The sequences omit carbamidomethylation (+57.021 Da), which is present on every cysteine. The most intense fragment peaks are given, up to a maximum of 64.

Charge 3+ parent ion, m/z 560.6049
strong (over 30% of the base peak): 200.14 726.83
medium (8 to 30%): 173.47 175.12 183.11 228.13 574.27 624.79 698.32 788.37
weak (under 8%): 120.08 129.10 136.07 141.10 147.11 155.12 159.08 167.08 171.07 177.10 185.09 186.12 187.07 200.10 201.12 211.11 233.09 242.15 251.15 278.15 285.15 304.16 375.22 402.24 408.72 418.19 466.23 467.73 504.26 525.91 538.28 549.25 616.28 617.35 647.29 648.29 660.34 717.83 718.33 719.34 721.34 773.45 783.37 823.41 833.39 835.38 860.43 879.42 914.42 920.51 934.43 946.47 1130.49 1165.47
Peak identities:
m/z 175.12: y1 +R
m/z 402.24: y3 +NI
m/z 408.72: y6^2 +REE
m/z 466.23: y7^2 +D
m/z 574.27: y9^2 +SE
m/z 624.79: y10^2 +T
m/z 698.32: y11^2 +F
m/z 726.83: y12^2 +G
m/z 783.37: y13^2 +L
m/z 228.13: b2 +NL
m/z 285.15: b3 +G
m/z 914.42: y7-17
m/z 1130.49: y9-17
m/z 616.28: y10-17^2
m/z 717.83: y12-18^2
m/z 211.11: b2-17
m/z 200.14: a2
m/z 120.08: imm. F
m/z 718.33: y12-18^2 iso1
Best match: NLGFTSEDREENIR (99%)
PTMs: none | Formula: C69H110N22O27 | Bonds covered: 9 of 13 | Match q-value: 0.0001 | Measured neutral mass: 1678.793 Da | Stretches of unproven order: S6-E7, R9-E11, N12-I13

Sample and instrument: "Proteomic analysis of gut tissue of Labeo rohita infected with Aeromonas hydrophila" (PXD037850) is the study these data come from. Source species: Labeo rohita. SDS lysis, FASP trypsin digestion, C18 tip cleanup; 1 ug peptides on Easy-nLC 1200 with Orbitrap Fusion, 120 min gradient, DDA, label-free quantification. Sample details: material: intestine tissue; treatment: vehicle (PBS injection); time: 48 hours post infection. For digestion, trypsin was used. Recorded with HCD fragmentation (instrument: Orbitrap Fusion).